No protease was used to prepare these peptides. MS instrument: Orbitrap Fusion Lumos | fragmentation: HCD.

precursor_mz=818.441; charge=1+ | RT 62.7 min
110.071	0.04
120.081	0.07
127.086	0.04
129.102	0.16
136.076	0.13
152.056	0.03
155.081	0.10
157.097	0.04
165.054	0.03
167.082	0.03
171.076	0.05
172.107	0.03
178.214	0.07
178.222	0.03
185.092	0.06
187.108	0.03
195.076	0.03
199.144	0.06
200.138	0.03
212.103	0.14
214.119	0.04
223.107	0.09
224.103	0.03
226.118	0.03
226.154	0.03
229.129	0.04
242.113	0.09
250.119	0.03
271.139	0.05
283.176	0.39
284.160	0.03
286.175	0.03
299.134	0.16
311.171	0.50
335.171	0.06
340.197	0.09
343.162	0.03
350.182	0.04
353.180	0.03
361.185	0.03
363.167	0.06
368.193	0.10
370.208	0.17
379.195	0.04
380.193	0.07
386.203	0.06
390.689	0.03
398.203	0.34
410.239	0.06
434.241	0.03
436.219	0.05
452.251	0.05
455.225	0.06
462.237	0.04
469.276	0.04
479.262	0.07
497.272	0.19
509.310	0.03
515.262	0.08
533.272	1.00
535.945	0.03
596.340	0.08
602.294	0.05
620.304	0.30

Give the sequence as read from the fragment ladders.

A neutral mass of 817.434 Da follows from the precursor at m/z 818.441 with charge 1+.

Start at 19.018 (water plus a proton) and follow the y series from the C-terminus:
y2 223.107: +204.089 = perhaps F + G (order unknown)
y ion 379.195: +156.088 = perhaps R, or G + V (order unknown)
y ion 436.219: +57.024 = G
y ion 533.272: +97.053 = P
y ion 620.304: +87.032 = S
From the end of the y ladder to the whole peptide (MH+): 198.14 = perhaps V + V

Reading from the N-terminal end, the b series starts at a proton (1.007):
b2 199.144: +198.137 = perhaps V + V
b3 286.175: +87.031 = S
b ion 497.272: +211.097 = perhaps N + P (order unknown)
b ion 596.340: +99.068 = V
Delta mass, final b ion to full peptide (MH+ minus water): 204.09 = perhaps F + G (order unknown)

Between the cleavages of b 497.272 and y 379.195, by the precursor mass: 57.02 = G

Putting the steps together: <gap 198.137>SPGGV<gap 204.089>. This is not a full sequence.

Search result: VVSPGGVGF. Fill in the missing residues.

The gap of 198.137 is VV, calculated 198.137.
The gap of 204.089 is GF, calculated 204.090.
Whole peptide: calculated 817.433 Da, measured 817.434.

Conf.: very strong, 99%
Fragment annotation: 120.081 is imm F | 199.144 is b2 | 212.103 is int(PGG) | 214.119 is int(GGV) | 223.107 is y2 | 224.103 is int(SPG-H2O) | 242.113 is int(SPG) | 271.139 is int(GGVG) | 284.160 is int(VSP) | 286.175 is b3 | 299.134 is int(SPGG) | 311.171 is int(PGGV) | 361.185 is y4-H2O | 368.193 is int(PGGVG) | 379.195 is y4 | 436.219 is y5 | 469.276 is a6 | 479.262 is b6-H2O | 497.272 is b6 | 533.272 is y6 | 596.340 is b7 | 602.294 is y7-H2O | 620.304 is y7